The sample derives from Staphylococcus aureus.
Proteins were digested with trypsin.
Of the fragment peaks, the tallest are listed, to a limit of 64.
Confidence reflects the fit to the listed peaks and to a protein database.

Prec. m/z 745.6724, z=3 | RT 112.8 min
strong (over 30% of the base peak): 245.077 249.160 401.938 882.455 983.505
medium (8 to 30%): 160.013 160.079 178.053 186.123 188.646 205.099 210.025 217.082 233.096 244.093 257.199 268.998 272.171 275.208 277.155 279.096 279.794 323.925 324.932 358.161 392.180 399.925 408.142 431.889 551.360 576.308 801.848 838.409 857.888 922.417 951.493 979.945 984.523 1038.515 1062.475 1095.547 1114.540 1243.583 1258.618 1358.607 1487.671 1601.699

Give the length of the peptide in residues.
A total of 18 residues.

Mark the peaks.
205.099 -> MT-CO internal, 217.082 -> SE internal, 233.096 -> MT internal, 244.093 -> NE internal, 245.077 -> DE internal, 249.160 -> a2, 257.199 -> y2-H2O, 275.208 -> y2, 277.155 -> b2, 279.096 -> YD internal, 358.161 -> DEI internal, 392.180 -> b3, 408.142 -> YDE internal, 551.360 -> y4, 857.888 -> y14²⁺, 882.455 -> y7, 922.417 -> y15²⁺, 979.945 -> y16²⁺, 983.505 -> y8, 1114.540 -> y9, 1243.583 -> y10, 1358.607 -> y11, 1487.671 -> y12, 1601.699 -> y13

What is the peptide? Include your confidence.
LYDEINEDEMTSEDYLKK - 99%

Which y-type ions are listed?
y2, y4, y7, y8, y9, y10, y11, y12, y13, y14, y15 and y16.

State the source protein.
TPR-repeat-containing protein, putative component of Menaquinone-cytochrome C reductase (NCTC8317_01366, A0AB74Q0Z9), residues 189 to 206 (shared; other genes: 20).